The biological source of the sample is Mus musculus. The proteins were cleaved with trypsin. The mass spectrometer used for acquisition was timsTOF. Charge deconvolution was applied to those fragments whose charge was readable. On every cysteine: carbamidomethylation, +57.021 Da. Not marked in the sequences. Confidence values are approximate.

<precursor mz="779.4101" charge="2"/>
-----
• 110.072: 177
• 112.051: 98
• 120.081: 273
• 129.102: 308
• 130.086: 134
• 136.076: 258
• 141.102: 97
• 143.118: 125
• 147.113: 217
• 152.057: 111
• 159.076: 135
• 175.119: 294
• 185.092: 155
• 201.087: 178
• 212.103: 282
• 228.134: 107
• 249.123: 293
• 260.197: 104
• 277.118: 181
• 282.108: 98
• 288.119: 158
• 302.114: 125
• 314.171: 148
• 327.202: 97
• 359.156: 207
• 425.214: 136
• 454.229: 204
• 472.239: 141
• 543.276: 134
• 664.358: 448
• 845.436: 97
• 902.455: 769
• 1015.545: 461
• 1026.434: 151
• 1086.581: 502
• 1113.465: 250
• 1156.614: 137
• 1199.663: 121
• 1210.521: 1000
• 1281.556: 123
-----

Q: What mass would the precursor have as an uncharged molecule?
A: (m/z − 1.00728) × 2 = 1556.806 Da.

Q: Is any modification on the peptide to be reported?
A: Negative.

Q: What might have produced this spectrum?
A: ASAELALGENNEVLK
Confidence in the match: 0.99

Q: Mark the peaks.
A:
902.455 y8
1086.581 y10
1015.545 y9
129.102 y1-H2O
212.103 b3-H2O
147.113 y1
359.156 b4
454.229 b5-H2O
288.119 SAE internal
314.171 AEL internal
472.239 b5
159.076 b2
130.086 y1-NH3
543.276 b6
1199.663 y11
260.197 y2
845.436 y7

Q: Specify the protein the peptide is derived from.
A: Aspartate aminotransferase, mitochondrial (Got2, P05202), residues 108 to 122.

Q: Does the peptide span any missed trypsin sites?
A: No site was missed.

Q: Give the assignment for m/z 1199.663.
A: Identity of m/z 1199.663: y11 - the last 11 residues (LALGENNEVLK), charge 1+.